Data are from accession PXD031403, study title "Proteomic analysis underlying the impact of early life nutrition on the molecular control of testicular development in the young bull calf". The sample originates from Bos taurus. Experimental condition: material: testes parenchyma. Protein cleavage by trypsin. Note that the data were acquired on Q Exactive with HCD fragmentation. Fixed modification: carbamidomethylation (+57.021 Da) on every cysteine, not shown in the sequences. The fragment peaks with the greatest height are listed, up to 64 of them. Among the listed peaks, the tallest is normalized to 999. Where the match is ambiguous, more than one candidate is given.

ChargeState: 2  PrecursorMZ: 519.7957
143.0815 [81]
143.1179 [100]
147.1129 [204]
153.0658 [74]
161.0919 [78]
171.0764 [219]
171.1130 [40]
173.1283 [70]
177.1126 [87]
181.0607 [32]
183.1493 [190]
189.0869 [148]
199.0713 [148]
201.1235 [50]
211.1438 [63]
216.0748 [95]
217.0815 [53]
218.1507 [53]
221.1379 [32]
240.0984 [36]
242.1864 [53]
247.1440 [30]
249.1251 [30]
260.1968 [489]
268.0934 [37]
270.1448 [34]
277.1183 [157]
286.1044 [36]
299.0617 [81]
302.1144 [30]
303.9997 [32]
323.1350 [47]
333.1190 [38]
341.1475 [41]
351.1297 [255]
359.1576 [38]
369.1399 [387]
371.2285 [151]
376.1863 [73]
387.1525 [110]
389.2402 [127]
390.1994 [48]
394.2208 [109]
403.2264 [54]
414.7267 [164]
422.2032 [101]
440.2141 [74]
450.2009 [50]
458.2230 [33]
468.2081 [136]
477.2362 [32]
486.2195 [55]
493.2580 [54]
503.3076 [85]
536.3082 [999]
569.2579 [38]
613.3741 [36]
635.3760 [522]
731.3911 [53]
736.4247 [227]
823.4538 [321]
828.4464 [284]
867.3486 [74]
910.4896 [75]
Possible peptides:
1. PLPGVGEELK, probability 0.98
Elemental formula: C47H79N11O15
Bond coverage: 5 of 9
From protein: Adenosylhomocysteinase (AHCYL1, A5PKK6)
Termini: one end was not made by the enzyme
Residues the ladder does not order: P1-L2, G4-E7
Labelled peaks: 260.1968 y2, 828.4464 y8, 147.1129 y1, 183.1493 a2, 414.7267 y8++, 371.2285 y3-H2O, 389.2402 y3, 440.2141 internal PGVGE, 211.1438 b2, 731.3911 y7, 242.1864 y2-H2O, 569.2579 internal PGVGEE